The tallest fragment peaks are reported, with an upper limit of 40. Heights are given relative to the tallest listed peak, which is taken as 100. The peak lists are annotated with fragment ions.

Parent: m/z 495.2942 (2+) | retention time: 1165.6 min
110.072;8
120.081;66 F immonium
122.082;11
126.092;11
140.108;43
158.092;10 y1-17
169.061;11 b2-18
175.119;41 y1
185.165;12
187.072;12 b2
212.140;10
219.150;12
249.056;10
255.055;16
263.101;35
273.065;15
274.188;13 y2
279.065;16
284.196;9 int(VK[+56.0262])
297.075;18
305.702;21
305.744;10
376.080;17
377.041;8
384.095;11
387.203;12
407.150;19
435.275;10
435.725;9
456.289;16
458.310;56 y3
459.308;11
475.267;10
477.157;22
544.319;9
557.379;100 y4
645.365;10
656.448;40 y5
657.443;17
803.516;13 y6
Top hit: EGFVVK[+56.0262]VR
Certainty: 90%
Calculated mass: 988.5706 Da | Mass error: +3.3 ppm

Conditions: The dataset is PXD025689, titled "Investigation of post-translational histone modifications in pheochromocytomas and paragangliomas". Source species: Homo sapiens. Recorded for this sample: extract: histone enrichment, propionylation and phenyl isocyanate derivatisation. Digest: trypsin. Acquisition instrument: Q Exactive HF.